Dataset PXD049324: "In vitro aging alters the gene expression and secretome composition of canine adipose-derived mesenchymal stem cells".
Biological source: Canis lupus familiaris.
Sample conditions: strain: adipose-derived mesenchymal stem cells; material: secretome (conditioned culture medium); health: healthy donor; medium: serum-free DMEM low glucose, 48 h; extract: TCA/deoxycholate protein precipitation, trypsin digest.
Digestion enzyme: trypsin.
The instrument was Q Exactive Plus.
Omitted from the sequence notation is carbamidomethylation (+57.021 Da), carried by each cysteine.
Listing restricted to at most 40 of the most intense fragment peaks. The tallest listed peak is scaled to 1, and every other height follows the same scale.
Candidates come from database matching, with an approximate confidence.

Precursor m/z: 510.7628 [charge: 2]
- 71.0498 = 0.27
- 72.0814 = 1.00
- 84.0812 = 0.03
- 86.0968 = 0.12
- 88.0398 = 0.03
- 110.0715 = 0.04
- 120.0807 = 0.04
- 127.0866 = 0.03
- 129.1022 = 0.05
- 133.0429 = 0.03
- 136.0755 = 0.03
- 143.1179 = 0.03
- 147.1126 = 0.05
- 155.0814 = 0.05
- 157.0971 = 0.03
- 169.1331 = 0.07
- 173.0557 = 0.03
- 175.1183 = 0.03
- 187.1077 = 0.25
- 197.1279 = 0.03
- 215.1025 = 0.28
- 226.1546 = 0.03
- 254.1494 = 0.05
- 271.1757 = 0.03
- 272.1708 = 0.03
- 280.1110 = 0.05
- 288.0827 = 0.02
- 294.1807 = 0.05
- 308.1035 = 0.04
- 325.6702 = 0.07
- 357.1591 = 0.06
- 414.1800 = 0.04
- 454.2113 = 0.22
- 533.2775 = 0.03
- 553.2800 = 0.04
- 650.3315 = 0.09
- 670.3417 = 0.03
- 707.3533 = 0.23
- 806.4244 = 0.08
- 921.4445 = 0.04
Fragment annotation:
- y1 +K, 147.11
- y2 +F, 294.18
- y3 +C, 454.21
- y4 +V, 553.28
- y5 +P, 650.33
- y5++, 325.67
- y6 +G, 707.35
- y7 +V, 806.42
- y8 +D, 921.44
- b2 +VD, 215.10
- y1-H2O, 129.10
- a2, 187.11
- GP-CO internal, 127.09
- GP internal, 155.08
- VG internal, 157.10
- PV-CO internal, 169.13
- PV internal, 197.13
- VGP internal, 254.15
- CF-CO internal, 280.11
- CF internal, 308.10
- PVC internal, 357.16
- GPVC internal, 414.18
- immonium V, 72.08
- immonium K-NH3, 84.08
- immonium D, 88.04
- immonium F, 120.08
- immonium C(cam), 133.04
Possible peptides:
1) VDVGPVCFK [0.99]
Elemental formula: C46H73N11O13S
Theoretical neutral mass: 1019.5110 Da
Precursor mass error: +0.0 ppm
Share of listed intensity explained: 81%
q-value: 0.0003
From protein: Collagen alpha-2(I) chain (COL1A2, O46392)
Organism: Canis lupus
Measured neutral mass: 1019.511 Da
Order not fixed by the main ion series: none